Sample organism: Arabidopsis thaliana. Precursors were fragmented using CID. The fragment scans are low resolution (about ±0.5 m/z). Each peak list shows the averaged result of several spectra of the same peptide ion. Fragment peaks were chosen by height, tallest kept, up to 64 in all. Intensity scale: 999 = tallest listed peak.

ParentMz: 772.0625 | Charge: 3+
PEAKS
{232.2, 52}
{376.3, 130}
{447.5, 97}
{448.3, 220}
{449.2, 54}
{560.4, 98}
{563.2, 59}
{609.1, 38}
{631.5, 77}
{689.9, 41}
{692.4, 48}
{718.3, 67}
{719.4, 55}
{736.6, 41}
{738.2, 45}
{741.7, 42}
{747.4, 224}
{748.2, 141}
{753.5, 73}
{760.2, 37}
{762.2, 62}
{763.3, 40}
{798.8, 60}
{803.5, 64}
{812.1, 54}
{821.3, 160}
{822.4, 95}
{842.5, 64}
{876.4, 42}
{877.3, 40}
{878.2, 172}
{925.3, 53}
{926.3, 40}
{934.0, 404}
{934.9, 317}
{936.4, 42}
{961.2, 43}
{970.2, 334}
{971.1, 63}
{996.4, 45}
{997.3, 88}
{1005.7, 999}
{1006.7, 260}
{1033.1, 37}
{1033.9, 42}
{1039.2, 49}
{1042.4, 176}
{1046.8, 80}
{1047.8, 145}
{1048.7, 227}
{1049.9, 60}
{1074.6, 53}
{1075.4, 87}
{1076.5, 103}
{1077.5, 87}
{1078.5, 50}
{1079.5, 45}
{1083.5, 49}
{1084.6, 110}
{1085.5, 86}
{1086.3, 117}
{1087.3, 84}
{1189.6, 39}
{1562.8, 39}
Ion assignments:
232.2 y2
448.3 y4
563.2 y5
692.4 y6
821.3 y7
936.4 y8
798.8 y12++
842.5 y13++
878.2 y14++
970.2 y16++
376.3 b1
560.4 b3
631.5 b4
689.9 b9++
747.4 b10++
812.1 b11++
934.0 b13++
1042.4 b15++
1033.1 b15-H2O++
449.2 y4 iso1
822.4 y7 iso1
Ranked matches:
1. [iTRAQ8plex]-AALASGGNK[iTRAQ8plex]DEEDSEGR: 99%
Modifications: an iTRAQ 8-plex tag on the N-terminus and an iTRAQ 8-plex tag on K9; Share of listed intensity explained: 37%; Backbone bonds with an ion: 10 of 16; Order not fixed by the main ion series: A2-L3, G6-K9, S14-E15, G16-R17